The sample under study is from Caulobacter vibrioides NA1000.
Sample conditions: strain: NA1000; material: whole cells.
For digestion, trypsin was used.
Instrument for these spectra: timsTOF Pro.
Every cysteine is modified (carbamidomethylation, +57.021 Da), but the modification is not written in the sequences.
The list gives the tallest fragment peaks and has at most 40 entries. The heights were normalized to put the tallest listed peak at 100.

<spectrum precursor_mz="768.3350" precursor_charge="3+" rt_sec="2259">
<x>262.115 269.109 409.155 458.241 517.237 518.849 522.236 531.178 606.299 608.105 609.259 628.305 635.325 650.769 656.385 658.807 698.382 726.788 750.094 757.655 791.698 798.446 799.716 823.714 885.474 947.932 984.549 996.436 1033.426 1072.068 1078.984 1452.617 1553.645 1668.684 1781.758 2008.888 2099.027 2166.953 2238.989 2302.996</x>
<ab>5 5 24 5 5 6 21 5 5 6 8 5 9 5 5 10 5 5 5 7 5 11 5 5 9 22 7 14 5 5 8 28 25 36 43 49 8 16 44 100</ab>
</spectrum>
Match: M(ox)FNLLDTPGHEDFSEDTYR
Est. probability: 0.90
Formula: C100H143N25O36S
Monoisotopic mass: 2301.9848 Da
From protein: Peptide chain release factor 3 (prfC, A0A0H3C769)
Location: 82-100
Observed mass: 2301.983 Da
Residues whose order the peaks leave open: M1-F2, P8-R19
Annotated peaks: 409.155: b3, 458.241: b4-CH4SO, 522.236: b4, 635.325: b5, 947.932: y16++, 996.436: y17-NH3++, 1452.617: y12, 1553.645: y13, 1668.684: y14, 1781.758: y15, 2008.888: y17, 2302.996: prec